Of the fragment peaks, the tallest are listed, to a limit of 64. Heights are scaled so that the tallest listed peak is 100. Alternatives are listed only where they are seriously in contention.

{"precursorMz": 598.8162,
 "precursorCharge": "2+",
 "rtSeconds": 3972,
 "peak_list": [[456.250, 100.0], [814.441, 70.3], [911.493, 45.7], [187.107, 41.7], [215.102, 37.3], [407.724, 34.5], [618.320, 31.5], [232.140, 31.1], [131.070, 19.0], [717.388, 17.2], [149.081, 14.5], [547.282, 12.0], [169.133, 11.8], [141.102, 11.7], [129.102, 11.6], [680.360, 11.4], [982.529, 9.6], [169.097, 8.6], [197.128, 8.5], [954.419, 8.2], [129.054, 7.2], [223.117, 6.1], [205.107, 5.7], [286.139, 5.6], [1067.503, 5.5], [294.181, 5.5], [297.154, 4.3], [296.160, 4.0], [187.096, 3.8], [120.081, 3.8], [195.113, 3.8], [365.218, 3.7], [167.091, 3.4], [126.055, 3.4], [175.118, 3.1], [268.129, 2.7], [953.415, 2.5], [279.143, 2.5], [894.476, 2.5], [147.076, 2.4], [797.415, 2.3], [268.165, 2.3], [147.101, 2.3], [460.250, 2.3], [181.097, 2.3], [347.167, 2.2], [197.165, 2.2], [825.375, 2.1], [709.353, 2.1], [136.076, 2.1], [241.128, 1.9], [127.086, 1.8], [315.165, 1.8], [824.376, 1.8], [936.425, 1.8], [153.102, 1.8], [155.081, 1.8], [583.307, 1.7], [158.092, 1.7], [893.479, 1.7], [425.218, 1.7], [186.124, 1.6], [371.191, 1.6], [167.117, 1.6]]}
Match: DVAPPVASLDGR (confident, 99%)
Modified residues: none
Formula: C51H85N15O18
Protein: Uncharacterized protein (AXG93_4751s1330, A0A176VHF4)
Protein's organism: Marchantia polymorpha
Neutral mass: 1195.618 Da
Cleavage: one end was not made by the enzyme
Residues the ladder does not order: D1-V2
Interpreted peaks: 141.102 int(AP-CO) | 158.092 y1-NH3+ | 167.117 int(PP-CO) | 169.097 int(AP) | 169.133 int(PV-CO) | 175.118 y1+ | 187.107 a2+ | 195.113 int(PP) | 197.128 int(PV) | 215.102 b2+ | 232.140 y2+ | 268.129 b3-H2O+ | 268.165 int(VAP) | 286.139 b3+ | 294.181 int(PPV) | 347.167 y3+ | 365.218 int(VAPP) | 407.724 y8++ | 456.250 y9++ | 460.250 y4+ | 547.282 y5+ | 583.307 int(PVASLD) | 618.320 y6+ | 717.388 y7+ | 797.415 y8-NH3+ | 814.441 y8+ | 893.479 y9-H2O+ | 911.493 y9+ | 982.529 y10+

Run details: The sample comes from Marchantia polymorpha. Digestion enzyme: trypsin. Instrument used: Orbitrap Exploris 480. Fragmentation used: HCD.